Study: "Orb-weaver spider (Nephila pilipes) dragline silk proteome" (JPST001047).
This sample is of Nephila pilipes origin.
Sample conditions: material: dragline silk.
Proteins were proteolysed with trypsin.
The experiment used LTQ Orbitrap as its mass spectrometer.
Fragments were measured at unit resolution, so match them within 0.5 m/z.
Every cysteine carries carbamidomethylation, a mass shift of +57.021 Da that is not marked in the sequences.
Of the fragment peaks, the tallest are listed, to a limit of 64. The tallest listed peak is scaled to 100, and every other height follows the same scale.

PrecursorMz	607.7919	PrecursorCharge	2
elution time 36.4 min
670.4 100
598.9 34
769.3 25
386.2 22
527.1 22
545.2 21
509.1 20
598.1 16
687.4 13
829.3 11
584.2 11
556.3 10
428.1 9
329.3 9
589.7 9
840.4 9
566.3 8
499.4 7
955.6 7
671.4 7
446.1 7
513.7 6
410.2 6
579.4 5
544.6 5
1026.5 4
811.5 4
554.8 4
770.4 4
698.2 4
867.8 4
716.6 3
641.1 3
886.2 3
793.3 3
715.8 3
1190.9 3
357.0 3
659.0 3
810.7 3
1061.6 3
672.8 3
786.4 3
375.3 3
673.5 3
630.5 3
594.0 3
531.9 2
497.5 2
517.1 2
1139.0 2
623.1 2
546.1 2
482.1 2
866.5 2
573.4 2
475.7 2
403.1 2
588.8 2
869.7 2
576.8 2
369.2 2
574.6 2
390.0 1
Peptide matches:
#1 STADAVGGGLGGN[Ammonia-loss]R: moderate, 70%
Precursor neutral mass: 1213.569 Da
Assigned peaks:
329.3  y3
386.2  y4
499.4  y5
556.3  y6
670.4  y8
769.3  y9
840.4  y10
955.6  y11
1026.5  y12
375.3  b4
446.1  b5
545.2  b6
829.3  b10
428.1  b5-H2O
527.1  b6-H2O
584.2  b7-H2O
698.2  b9-H2O
811.5  b10-H2O
517.1  a6
598.9  p-H2O^2
546.1  b6 isotope
671.4  y8 isotope
770.4  y9 isotope